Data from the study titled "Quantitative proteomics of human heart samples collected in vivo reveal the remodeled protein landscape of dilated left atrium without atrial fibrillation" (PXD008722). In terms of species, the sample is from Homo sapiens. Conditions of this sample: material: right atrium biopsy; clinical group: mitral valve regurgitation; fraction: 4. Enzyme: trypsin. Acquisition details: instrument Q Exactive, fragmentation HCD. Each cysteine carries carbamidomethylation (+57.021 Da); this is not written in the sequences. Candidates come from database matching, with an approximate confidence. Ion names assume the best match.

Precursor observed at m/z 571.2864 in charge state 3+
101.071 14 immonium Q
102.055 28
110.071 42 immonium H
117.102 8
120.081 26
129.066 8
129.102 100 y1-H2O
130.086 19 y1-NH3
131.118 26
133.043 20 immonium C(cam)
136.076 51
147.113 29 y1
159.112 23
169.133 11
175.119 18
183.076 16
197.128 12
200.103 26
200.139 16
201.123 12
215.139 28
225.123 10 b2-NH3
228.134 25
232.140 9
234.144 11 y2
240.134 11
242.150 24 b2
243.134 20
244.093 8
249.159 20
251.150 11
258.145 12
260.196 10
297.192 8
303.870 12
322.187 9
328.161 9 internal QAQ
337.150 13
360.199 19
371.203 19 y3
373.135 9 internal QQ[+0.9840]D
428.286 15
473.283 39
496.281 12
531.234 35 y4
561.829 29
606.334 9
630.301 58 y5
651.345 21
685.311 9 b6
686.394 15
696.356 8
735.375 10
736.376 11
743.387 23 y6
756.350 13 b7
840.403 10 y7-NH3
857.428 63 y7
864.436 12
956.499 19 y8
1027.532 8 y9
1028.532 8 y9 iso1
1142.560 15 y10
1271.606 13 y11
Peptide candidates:
  LQAQQ[+0.9840]DAVNIVCHSK | moderate, 75%
  LQAQ[+0.9840]QDAVNIVCHSK | very weak, 15%
  LQ[+0.9840]AQQDAVNIVCHSK | very weak, 5%
The site of the modification is ambiguous.
Measured neutral mass: 1710.837 Da